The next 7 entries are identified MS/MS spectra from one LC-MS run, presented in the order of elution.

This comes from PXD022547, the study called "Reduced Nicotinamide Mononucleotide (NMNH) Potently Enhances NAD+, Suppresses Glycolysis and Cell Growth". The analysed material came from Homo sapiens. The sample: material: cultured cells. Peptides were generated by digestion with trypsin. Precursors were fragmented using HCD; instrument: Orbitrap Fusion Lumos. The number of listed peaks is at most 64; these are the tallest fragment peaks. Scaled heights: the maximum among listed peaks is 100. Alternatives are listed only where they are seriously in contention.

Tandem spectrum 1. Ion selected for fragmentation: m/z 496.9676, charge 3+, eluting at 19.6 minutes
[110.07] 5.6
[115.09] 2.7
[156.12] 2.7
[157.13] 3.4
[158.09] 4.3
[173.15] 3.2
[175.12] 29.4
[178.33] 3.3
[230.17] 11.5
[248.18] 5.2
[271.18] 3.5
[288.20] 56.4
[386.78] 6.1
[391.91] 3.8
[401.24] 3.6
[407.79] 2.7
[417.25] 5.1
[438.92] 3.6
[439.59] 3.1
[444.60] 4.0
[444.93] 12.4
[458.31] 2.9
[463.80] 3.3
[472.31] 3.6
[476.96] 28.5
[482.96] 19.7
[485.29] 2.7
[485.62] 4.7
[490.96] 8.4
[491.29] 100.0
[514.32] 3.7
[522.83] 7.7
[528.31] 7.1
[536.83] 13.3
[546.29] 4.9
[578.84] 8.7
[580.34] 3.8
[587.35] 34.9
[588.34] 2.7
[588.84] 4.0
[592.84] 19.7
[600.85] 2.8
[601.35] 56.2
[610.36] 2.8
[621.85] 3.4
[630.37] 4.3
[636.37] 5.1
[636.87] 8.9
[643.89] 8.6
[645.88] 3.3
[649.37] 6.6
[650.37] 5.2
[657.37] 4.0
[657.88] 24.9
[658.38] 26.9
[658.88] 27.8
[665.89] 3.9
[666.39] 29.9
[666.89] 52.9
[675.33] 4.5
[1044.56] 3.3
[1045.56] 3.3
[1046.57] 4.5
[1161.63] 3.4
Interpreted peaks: 175.12 -> y1 +R; 288.20 -> y2 +L; 417.25 -> y3 +E; 546.29 -> y4 +E; 675.33 -> y5 +E; 407.79 -> b3++ +[+229.1629]-AK[+229.1629]R; 472.31 -> b4++ +E; 536.83 -> b5++ +E; 601.35 -> b6++ +E; 158.09 -> y1-NH3; 271.18 -> y2-NH3; 463.80 -> b4-NH3++; 528.31 -> b5-NH3++; 592.84 -> b6-NH3++; 490.96 -> precursor-H2O+++; 491.29 -> precursor-NH3+++; 230.17 -> intact tag
Rank 1: [+229.1629]-AK[+229.1629]REEELR
Match probability: 95%

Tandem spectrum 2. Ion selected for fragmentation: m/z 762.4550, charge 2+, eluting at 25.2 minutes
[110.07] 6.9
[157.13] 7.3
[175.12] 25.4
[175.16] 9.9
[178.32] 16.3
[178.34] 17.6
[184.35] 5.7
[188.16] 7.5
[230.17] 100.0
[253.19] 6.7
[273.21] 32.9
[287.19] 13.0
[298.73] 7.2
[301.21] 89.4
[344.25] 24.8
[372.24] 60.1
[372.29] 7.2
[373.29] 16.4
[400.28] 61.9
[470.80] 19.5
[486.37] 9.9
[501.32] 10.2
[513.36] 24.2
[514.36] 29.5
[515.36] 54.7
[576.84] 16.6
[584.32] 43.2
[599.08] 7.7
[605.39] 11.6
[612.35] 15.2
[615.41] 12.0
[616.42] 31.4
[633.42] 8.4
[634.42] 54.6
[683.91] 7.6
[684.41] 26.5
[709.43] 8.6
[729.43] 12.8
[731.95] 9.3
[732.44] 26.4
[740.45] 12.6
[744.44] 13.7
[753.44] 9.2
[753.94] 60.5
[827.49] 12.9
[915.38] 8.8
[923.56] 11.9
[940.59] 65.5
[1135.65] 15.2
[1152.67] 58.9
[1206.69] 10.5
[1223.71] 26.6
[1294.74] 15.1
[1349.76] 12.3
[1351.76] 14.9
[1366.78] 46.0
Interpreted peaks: 175.12 -> y1 +R; 940.59 -> y6; 470.80 -> y6++; 1152.67 -> y8 +PD; 576.84 -> y8++; 1223.71 -> y9 +A; 612.35 -> y9++; 301.21 -> b1 +[+229.1629]-A; 372.24 -> b2 +A; 584.32 -> b4 +PD; 514.36 -> y2-H2O; 709.43 -> y4-NH3; 923.56 -> y6-NH3; 1135.65 -> y8-NH3; 273.21 -> a1; 344.25 -> a2; 753.44 -> precursor-H2O++; 753.94 -> precursor-NH3++; 110.07 -> H immonium; 230.17 -> intact tag
Rank 1: [+229.1629]-AAPDITGHK[+229.1629]R
Match probability: 95%

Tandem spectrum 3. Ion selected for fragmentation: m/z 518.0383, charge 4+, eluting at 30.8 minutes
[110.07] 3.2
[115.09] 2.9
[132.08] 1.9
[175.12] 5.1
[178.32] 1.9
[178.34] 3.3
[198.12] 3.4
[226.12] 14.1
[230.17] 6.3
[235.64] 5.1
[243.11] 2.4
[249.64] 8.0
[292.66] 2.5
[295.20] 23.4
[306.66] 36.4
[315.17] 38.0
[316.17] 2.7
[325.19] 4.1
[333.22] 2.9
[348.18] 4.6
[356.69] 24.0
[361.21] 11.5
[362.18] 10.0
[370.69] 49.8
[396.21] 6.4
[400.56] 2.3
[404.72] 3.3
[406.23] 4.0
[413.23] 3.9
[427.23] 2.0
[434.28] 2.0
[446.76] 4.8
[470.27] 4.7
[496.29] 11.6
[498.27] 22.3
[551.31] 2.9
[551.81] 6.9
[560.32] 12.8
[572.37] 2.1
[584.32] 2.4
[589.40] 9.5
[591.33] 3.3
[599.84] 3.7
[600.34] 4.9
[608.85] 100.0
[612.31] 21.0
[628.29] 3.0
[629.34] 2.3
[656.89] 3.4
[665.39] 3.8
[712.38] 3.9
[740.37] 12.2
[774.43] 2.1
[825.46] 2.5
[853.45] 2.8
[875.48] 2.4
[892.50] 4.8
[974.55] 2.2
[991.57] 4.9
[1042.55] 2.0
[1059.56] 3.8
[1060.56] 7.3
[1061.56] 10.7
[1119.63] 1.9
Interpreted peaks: 175.12 -> y1 +R; 589.40 -> y3 +GK[+229.1629]; 295.20 -> y3++; 892.50 -> y6 +TSD; 446.76 -> y6++; 991.57 -> y7 +V; 496.29 -> y7++; 1119.63 -> y8 +Q; 560.32 -> y8++; 608.85 -> y9++ +P; 406.23 -> y9+++; 665.39 -> y10++ +I; 361.21 -> b1 +[+229.1629]-M; 498.27 -> b2 +H; 249.64 -> b2++; 612.31 -> b3 +N; 306.66 -> b3++; 740.37 -> b4 +Q; 370.69 -> b4++; 853.45 -> b5 +I; 427.23 -> b5++; 572.37 -> y3-NH3; 774.43 -> y5-NH3; 875.48 -> y6-NH3; 974.55 -> y7-NH3; 551.31 -> y8-H2O++; 551.81 -> y8-NH3++; 599.84 -> y9-H2O++; 600.34 -> y9-NH3++; 362.18 -> b4-NH3++; 1060.56 -> b7-H2O; 333.22 -> a1; 470.27 -> a2; 584.32 -> a3; 712.38 -> a4; 825.46 -> a5; 198.12 -> internal PQ-CO; 226.12 -> internal PQ; 243.11 -> internal NQ; 325.19 -> internal PQV; 628.29 -> internal PQVTSD; 110.07 -> H immonium; 230.17 -> intact tag
Rank 1: [+229.1629]-MHNQIPQVTSDGK[+229.1629]R
Match probability: 99%

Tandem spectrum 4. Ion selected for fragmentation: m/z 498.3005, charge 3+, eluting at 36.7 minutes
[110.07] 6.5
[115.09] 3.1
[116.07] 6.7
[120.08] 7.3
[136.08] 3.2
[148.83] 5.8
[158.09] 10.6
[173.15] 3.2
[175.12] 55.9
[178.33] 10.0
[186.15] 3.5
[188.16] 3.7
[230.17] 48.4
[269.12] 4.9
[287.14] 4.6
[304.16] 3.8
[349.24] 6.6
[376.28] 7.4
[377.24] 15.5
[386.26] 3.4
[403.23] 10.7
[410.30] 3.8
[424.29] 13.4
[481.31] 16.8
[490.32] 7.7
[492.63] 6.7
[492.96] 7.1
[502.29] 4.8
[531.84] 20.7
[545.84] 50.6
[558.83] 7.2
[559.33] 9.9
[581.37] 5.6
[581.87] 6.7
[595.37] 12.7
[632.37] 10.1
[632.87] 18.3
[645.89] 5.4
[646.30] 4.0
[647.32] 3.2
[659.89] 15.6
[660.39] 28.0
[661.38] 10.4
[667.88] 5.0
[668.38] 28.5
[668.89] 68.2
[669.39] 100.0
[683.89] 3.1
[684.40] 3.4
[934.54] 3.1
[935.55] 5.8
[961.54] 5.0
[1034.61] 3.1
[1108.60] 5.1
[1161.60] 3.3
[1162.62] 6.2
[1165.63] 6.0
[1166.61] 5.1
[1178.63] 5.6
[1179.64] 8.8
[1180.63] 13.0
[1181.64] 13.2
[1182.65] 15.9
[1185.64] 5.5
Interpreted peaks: 175.12 -> y1 +R; 304.16 -> y2 +E; 403.23 -> y3 +V; 502.29 -> y6++ +K[+229.1629]NE; 558.83 -> y7++ +L; 377.24 -> b1 +[+229.1629]-F; 490.32 -> b2 +L; 424.29 -> b3++ +K[+229.1629]; 481.31 -> b4++ +N; 545.84 -> b5++ +E; 595.37 -> b6++ +V; 659.89 -> b7++ +E; 158.09 -> y1-NH3; 287.14 -> y2-NH3; 349.24 -> a1; 492.63 -> precursor-NH3+++; 120.08 -> F immonium; 230.17 -> intact tag; 492.96 -> precursor-NH3+++ iso1; 559.33 -> y7++ iso1
Rank 1: [+229.1629]-FLK[+229.1629]NEVER
Match probability: 99%

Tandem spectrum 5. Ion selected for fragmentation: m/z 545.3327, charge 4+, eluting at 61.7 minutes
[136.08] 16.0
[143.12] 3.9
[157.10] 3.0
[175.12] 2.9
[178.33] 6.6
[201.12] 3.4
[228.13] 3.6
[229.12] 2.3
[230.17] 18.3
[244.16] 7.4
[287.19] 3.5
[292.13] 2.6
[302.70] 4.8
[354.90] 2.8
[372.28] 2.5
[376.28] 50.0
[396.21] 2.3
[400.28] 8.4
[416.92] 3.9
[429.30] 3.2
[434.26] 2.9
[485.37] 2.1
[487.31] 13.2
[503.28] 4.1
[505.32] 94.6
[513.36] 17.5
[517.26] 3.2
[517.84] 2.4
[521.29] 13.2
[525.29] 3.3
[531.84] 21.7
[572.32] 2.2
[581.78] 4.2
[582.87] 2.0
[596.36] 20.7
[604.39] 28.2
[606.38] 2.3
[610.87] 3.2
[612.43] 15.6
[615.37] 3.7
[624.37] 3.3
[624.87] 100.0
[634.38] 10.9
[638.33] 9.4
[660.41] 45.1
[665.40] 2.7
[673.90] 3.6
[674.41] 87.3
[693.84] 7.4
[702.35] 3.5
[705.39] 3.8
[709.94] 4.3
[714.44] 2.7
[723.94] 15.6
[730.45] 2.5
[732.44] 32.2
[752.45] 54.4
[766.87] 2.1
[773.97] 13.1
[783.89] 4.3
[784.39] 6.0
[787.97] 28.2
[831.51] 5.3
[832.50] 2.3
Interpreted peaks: 376.28 -> y1 +K[+229.1629]; 505.32 -> y2 +E; 604.39 -> y3 +V; 302.70 -> y3++; 732.44 -> y5 +GA; 831.51 -> y6 +V; 287.19 -> b1 +[+229.1629]-G; 434.26 -> b2 +F; 521.29 -> b3 +S; 634.38 -> b4 +I; 531.84 -> b6++ +AK[+229.1629]; 596.36 -> b7++ +E; 624.87 -> b8++ +G; 674.41 -> b9++ +V; 723.94 -> b10++ +V; 752.45 -> b11++ +G; 787.97 -> b12++ +A; 487.31 -> y2-H2O; 244.16 -> y2-H2O++; 714.44 -> y5-H2O; 503.28 -> b3-H2O; 665.40 -> b9-H2O++; 606.38 -> a4; 157.10 -> internal GV; 201.12 -> internal SI; 228.13 -> internal VGA; 229.12 -> internal VE; 429.30 -> internal AK[+229.1629]; 615.37 -> internal AK[+229.1629]EG; 230.17 -> intact tag
Rank 1: [+229.1629]-GFSIAK[+229.1629]EGVVGAVEK[+229.1629]
Match probability: 99%

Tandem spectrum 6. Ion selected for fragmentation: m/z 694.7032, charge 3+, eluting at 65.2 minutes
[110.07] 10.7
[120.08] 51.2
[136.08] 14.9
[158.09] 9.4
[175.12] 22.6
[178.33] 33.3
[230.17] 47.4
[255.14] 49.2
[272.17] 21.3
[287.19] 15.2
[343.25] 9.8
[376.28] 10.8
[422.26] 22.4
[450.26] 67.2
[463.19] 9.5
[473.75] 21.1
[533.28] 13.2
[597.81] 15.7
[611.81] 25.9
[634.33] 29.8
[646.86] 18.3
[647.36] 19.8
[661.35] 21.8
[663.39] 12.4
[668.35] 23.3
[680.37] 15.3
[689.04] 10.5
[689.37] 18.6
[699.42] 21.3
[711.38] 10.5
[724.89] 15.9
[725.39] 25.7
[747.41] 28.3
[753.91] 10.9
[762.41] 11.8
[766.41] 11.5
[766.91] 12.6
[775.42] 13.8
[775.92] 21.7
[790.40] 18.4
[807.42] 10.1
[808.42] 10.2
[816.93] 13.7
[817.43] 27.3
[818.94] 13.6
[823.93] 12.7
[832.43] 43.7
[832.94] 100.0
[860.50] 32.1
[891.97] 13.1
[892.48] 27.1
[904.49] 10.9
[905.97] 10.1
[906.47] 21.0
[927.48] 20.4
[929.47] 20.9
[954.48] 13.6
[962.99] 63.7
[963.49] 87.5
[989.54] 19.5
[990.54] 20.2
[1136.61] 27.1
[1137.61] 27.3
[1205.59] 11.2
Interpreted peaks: 175.12 -> y1 +R; 272.17 -> y2 +P; 533.28 -> y4 +NF; 634.33 -> y5 +T; 747.41 -> y6 +L; 860.50 -> y7 +L; 989.54 -> y8 +E; 1136.61 -> y9 +F; 646.86 -> y10++ +R; 711.38 -> y11++ +E; 816.93 -> y13++ +PN; 287.19 -> b1 +[+229.1629]-G; 450.26 -> b2 +Y; 661.35 -> b4 +PN; 790.40 -> b5 +E; 473.75 -> b6++ +R; 611.81 -> b8++ +FE; 668.35 -> b9++ +L; 724.89 -> b10++ +L; 775.42 -> b11++ +T; 832.43 -> b12++ +N; 905.97 -> b13++ +F; 158.09 -> y1-NH3; 255.14 -> y2-NH3; 808.42 -> y13-NH3++; 929.47 -> b6-NH3; 1205.59 -> b8-NH3; 766.41 -> b11-H2O++; 422.26 -> a2; 120.08 -> F immonium; 136.08 -> Y immonium; 230.17 -> intact tag; 647.36 -> y10++ iso1; 725.39 -> b10++ iso1; 766.91 -> b11-H2O++ iso1; 775.92 -> b11++ iso1; 906.47 -> b13++ iso1; 990.54 -> y8 iso1; 1137.61 -> y9 iso1
Rank 1: [+229.1629]-GYPNERFELLTNFPR
Match probability: 99%

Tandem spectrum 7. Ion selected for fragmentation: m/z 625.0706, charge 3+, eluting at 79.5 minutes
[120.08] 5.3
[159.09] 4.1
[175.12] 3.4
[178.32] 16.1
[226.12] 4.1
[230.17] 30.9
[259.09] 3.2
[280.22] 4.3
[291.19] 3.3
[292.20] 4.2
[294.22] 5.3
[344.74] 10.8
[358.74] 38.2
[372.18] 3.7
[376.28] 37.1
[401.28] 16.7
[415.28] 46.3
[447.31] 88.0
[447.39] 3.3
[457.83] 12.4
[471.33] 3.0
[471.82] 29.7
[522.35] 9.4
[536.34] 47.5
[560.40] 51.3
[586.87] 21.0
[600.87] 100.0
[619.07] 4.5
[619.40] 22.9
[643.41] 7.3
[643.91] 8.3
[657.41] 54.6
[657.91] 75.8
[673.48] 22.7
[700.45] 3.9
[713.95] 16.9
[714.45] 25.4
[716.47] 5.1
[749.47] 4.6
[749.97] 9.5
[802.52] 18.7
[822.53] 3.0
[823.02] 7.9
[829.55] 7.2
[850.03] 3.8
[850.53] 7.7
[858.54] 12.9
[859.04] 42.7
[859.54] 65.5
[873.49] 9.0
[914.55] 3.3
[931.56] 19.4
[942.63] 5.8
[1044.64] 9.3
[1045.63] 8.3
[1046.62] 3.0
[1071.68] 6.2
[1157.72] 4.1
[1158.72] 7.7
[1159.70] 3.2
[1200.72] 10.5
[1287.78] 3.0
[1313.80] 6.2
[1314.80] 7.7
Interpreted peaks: 376.28 -> y1 +K[+229.1629]; 447.31 -> y2 +A; 560.40 -> y3 +I; 673.48 -> y4 +L; 802.52 -> y5 +E; 931.56 -> y6 +E; 1044.64 -> y7 +I; 294.22 -> b1++ +[+229.1629]-K[+229.1629]; 716.47 -> b2 +E; 358.74 -> b2++; 829.55 -> b3 +L; 415.28 -> b3++; 942.63 -> b4 +I; 471.82 -> b4++; 1071.68 -> b5 +E; 536.34 -> b5++; 1200.72 -> b6 +E; 600.87 -> b6++; 1313.80 -> b7 +L; 657.41 -> b7++; 713.95 -> b8++ +I; 749.47 -> b9++ +A; 619.07 -> precursor-H2O+++; 259.09 -> internal EE; 372.18 -> internal IEE; 230.17 -> intact tag; 657.91 -> b7++ iso1; 714.45 -> b8++ iso1; 1314.80 -> b7 iso1
Rank 1: [+229.1629]-K[+229.1629]ELIEELIAK[+229.1629]
Match probability: 99%